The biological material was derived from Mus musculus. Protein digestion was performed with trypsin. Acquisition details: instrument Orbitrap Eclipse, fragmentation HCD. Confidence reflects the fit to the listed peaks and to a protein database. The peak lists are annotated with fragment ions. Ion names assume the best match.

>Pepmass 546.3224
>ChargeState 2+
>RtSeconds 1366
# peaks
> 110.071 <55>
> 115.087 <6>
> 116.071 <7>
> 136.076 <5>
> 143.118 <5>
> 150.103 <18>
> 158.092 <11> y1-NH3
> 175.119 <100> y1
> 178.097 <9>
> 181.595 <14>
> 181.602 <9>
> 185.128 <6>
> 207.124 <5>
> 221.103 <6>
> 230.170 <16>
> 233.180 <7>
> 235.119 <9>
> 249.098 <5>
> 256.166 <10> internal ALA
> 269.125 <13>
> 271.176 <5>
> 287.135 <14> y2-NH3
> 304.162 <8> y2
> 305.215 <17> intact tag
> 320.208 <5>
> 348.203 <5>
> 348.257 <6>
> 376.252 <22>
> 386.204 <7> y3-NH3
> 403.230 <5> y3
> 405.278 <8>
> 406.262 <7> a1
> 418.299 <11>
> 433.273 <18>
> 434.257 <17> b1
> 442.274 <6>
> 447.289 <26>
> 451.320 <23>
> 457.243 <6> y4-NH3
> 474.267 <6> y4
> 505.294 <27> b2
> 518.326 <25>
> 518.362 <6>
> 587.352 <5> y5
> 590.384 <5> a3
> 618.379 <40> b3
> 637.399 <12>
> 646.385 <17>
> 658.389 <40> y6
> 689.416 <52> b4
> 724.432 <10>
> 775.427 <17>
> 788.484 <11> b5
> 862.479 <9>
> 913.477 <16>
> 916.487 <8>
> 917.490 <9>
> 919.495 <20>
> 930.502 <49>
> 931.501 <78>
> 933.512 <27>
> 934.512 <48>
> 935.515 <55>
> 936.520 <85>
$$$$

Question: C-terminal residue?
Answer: R, that is, arginine.

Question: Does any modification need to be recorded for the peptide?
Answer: Yes, the peptide is modified: a TMTpro tag on the N-terminus.

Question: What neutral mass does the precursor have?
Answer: First m/z − 1.00728, then × 2: 1090.630 Da.

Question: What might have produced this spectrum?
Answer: (+304.21)-EALAVER (very high, 99%)

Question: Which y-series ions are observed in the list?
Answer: y1, y2, y3, y4, y5 and y6.

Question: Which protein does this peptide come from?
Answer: Lon protease homolog, mitochondrial (Lonp1, Q8CGK3), residues 943 to 949.